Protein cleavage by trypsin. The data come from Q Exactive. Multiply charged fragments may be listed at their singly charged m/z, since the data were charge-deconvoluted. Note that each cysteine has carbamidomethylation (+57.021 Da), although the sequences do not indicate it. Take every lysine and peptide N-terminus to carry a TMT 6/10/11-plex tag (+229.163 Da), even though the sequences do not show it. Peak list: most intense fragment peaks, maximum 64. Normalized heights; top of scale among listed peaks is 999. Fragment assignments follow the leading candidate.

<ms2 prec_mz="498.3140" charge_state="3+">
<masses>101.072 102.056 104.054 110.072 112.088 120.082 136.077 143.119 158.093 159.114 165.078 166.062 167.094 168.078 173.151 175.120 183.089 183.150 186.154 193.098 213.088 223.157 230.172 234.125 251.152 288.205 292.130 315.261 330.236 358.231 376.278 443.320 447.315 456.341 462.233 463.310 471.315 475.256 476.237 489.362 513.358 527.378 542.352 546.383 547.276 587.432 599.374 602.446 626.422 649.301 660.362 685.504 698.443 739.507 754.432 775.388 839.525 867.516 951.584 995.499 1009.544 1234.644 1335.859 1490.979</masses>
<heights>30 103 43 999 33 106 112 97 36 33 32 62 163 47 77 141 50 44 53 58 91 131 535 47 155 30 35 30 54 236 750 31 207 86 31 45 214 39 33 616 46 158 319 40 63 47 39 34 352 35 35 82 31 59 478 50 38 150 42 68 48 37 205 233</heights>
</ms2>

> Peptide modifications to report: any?
None to report.

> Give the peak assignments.
| m/z | ion |
|---|---|
| 101.072 | imm Q |
| 110.072 | imm H |
| 213.088 | int PD |
| 223.157 | int LH-CO |
| 230.172 | tag ion |
| 251.152 | int LH |
| 330.236 | a1 |
| 358.231 | b1 |
| 376.278 | y1 |
| 443.320 | a2 |
| 471.315 | b2 |
| 489.362 | y2 |
| 542.352 | b3 |
| 626.422 | y3 |
| 739.507 | y4 |
| 754.432 | b5 |
| 839.525 | a6 |
| 867.516 | b6 |
| 951.584 | y6 |

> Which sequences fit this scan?
QLAPDLHIK (confidence 0.99)

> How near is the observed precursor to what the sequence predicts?
The error is +1.5 ppm relative to the theoretical m/z of 498.3132.

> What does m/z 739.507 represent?
At m/z 739.507 the ion is y4, which denotes the last 4 residues (LHIK), charge 1+.